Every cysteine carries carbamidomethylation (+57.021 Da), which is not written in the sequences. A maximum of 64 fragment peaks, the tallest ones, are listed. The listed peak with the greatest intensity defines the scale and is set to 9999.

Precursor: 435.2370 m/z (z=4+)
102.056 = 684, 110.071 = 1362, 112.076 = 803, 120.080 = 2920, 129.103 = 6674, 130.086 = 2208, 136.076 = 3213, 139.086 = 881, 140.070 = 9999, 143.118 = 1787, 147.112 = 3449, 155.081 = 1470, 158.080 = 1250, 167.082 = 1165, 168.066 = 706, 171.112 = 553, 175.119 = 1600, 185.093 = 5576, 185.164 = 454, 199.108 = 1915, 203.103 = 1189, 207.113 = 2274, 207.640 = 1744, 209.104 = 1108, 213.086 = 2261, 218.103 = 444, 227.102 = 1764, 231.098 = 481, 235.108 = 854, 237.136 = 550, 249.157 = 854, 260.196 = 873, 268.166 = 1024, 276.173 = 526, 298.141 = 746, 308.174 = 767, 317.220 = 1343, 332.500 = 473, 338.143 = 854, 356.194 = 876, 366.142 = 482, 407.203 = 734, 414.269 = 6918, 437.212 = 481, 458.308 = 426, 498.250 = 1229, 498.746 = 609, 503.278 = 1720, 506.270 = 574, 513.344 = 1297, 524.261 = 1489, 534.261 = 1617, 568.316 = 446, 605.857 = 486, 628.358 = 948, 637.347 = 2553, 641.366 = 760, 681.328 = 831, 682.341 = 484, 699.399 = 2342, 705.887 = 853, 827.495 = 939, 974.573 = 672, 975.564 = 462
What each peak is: 147.112 = y1, 260.196 = y2, 317.220 = y3, 414.269 = y4, 207.640 = y4^2, 513.344 = y5, 628.358 = y6, 699.399 = y7, 827.495 = y8, 974.573 = y9, 605.857 = y11^2, 641.366 = y12^2, 705.887 = y13^2, 503.278 = y14^3, 231.098 = b2, 129.103 = y1-18, 130.086 = y1-17, 213.086 = b2-18, 102.056 = a1, 203.103 = a2, 268.166 = int. PGL, 298.141 = int. PEA, 338.143 = int. EAH, 437.212 = int. EAHV, 681.328 = int. PEAHVF, 110.071 = imm H, 120.080 = imm F
Assignment: ETPEAHVFKADVPGLK (firm, 99%)
Mods: none; Formula: C79H124N20O24; Calculated monoisotopic mass: 1736.9097 Da; Share of listed intensity explained: 47%; Bonds covered: 13 of 15; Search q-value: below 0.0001; Neutral mass: 1736.919 Da; Stretches of unproven order: E1-T2, H6-V7

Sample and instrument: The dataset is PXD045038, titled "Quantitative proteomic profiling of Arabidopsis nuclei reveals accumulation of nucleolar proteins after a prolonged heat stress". Source organism: Arabidopsis thaliana. The study asks how heat stress changes the nuclear proteome of Arabidopsis seedlings. Nuclei were isolated from 15-day-old Col-0 seedlings at 22 °C, after 37 °C for 4 h or 24 h, and after 24 h recovery at 22 °C, with three biological replicates each, and analysed by label-free quantification. Experimental condition: strain: Col-0; material: seedling nuclei; time: 15-day-old seedlings; medium: MS medium with 1% sucrose; extract: nuclear protein extract. Proteolytic enzyme: trypsin. MS used: Q Exactive Plus.